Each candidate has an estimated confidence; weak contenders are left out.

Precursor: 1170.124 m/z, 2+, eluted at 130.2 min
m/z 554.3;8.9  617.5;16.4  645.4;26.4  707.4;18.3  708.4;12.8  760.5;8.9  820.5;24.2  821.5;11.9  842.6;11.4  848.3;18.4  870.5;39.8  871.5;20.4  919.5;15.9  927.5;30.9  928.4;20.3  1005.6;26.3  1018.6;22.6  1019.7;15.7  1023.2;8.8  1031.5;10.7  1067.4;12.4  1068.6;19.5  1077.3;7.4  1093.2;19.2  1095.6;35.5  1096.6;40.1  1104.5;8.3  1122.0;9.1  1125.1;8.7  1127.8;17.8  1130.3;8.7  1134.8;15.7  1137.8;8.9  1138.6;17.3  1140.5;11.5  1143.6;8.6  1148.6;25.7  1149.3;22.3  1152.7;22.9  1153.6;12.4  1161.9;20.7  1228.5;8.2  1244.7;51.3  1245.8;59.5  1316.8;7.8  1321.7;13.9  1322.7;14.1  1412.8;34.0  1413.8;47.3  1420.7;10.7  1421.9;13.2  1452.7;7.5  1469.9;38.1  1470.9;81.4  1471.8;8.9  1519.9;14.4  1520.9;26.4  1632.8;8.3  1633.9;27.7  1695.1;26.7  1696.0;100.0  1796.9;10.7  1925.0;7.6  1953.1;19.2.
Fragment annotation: 707.4: y5; 820.5: y6 +I; 919.5: y7 +V; 1018.6: y8 +V; 1244.7: y10 +PE; 1412.8: y12 +PA; 1469.9: y13 +G; 645.4: b4; 870.5: b6 +PQ; 927.5: b7 +G; 1095.6: b9 +PA; 1321.7: b11 +PE; 1420.7: b12 +V; 1519.9: b13 +V; 1632.8: b14 +I; 1452.7: y13-NH3; 617.5: a4; 842.6: a6; 821.5: y6+i; 871.5: b6+i; 928.4: b7+i; 1019.7: y8+i; 1322.7: b11+i
Peptide call: (tmt)-TGPC(cam)PQGPAPEVVIYQQLR
Match probability: 0.99
Competing matches: none in contention
Chemical formula: C101[13C]4H168N27[15N]O30S; Theoretical neutral mass: 2338.2306 Da; Cleavages seen: 8 of 18; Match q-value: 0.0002; From protein: Prostaglandin reductase 1 (Ptgr1, Q91YR9); Location: 248-266; Protein's organism: Mus musculus; Neutral mass: 2338.233 Da; Order taken from the database: T1-C4, P5-Q6, P8-A9, P10-E11, Y15-R19

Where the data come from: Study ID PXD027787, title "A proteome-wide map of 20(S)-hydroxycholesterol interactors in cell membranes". The sample is from Mus musculus. A biotinylated, photoreactive chemoproteomics probe mimicking the osteogenic oxysterol 20(S)-hydroxycholesterol was used to map its protein interactors in membranes of living mouse fibroblasts. Probe pulldowns with competition by 20(S)-hydroxycholesterol and related sterols were quantified by TMT multiplexing or label-free analysis. The sample: strain: NIH3T3; material: cell lysate; extract: biotinylated 20(S)-hydroxycholesterol probe pulldown; method: TMT6plex labelling, real-time search. Protease for the digest: trypsin. Fragmentation: CID. Expect fragment mass errors of up to 0.5 m/z.